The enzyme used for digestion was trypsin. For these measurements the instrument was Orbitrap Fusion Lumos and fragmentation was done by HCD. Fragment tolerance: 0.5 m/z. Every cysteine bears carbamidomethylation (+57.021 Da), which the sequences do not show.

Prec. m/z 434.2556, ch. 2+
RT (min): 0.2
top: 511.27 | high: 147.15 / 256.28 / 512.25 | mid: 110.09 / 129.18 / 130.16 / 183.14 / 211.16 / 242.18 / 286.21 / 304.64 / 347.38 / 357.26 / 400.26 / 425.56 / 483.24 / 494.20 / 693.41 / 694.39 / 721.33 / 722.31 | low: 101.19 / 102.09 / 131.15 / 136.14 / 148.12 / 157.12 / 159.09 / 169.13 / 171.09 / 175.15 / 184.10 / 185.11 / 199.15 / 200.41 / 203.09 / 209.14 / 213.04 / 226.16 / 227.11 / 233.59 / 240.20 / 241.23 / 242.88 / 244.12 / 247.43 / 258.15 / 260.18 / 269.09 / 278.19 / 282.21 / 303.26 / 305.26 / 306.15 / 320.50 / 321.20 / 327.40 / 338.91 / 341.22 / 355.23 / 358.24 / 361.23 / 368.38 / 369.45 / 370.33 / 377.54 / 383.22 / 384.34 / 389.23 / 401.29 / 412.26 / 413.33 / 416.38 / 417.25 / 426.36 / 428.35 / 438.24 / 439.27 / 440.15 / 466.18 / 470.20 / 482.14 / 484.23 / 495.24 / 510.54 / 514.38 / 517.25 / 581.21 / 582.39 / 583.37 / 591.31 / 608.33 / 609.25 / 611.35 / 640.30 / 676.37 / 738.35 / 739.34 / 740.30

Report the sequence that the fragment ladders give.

The precursor sits at m/z 434.2556 with charge 2+, so the neutral mass is 866.497 Da.

y series, C-terminal residue first, counted from water plus a proton (19.018):
y1 147.15: +128.13 = K/Q
y2 260.18: +113.03 = L/I
y3 357.26: +97.08 = P
y5 582.39: +225.13 = tentatively K/Q + P, order unknown
MH+ - last y ion: 285.11 = tentatively E + R, or V + W, order unknown

The b series goes from the N-terminus, and its starting value is a proton (1.007):
b2 286.21: +285.20 = tentatively E + R, or V + W, order unknown
b3 383.22: +97.01 = P
b4 511.27: +128.05 = K/Q
b5 608.33: +97.06 = P
b6 721.33: +113.00 = L/I
What is left from the last b ion to MH+ less water: 128.16 = K/Q

Combined: [285.20]P(K/Q)PL(K/Q). These steps give only the mass of each gap. Read L as L or I.

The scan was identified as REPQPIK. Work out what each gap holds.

- RE: calculated 285.144, observed 285.20
Calculated mass 866.497 Da; observed 866.497 Da.

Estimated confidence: secure, 98%
Ions assigned: 511.27 b4; 147.15 y1; 256.28 b4 2+; 512.25 b4 M+1; 129.18 a1 or y1-H2O; 693.41 y6-H2O or a6; 357.26 y3; 721.33 b6; 483.24 a4; 425.56 precursor-H2O 2+; 286.21 b2; 242.18 y2-H2O; 722.31 b6 M+1; 494.20 b4-NH3; 260.18 y2; 383.22 b3; 582.39 y5; 358.24 y3 M+1; 608.33 b5; 269.09 b2-NH3; 495.24 b4-NH3 M+1